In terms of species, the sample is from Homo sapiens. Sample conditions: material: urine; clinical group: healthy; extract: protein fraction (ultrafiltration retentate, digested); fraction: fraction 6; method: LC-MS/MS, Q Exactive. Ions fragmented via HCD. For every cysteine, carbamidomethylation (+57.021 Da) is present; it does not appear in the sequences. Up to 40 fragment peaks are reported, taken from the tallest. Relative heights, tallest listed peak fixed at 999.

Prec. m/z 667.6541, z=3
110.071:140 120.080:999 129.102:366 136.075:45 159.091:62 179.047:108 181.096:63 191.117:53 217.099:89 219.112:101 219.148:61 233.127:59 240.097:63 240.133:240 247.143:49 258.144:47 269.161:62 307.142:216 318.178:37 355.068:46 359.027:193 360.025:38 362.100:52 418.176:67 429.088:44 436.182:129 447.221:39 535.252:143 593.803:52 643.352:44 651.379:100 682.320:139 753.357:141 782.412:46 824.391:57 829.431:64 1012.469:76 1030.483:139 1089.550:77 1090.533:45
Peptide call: EQLKAVMDDFAAFVEKC
Certainty: almost certain, 99%
Formula: C88H137N21O28S2; Matched intensity: 68%; Bond coverage: 8 of 16; Organism: Homo sapiens; Observed mass: 1999.940 Da; Order not fixed by the main ion series: E1-D9
Identified fragments: 179.047 -> y1, 307.142 -> y2, 436.182 -> y3, 535.252 -> y4, 682.320 -> y5, 753.357 -> y6, 824.391 -> y7, 1030.483 -> b9, 418.176 -> y3-H2O, 240.097 -> b2-H2O, 651.379 -> b6-H2O, 782.412 -> b7-H2O, 1012.469 -> b9-H2O, 191.117 -> internal FA-CO, 219.112 -> internal FA, 219.148 -> internal FV-CO, 240.133 -> internal EK-H2O, 247.143 -> internal FV, 258.144 -> internal EK, 318.178 -> internal AFV, 362.100 -> internal MDD, 447.221 -> internal AFVE, 120.080 -> imm. F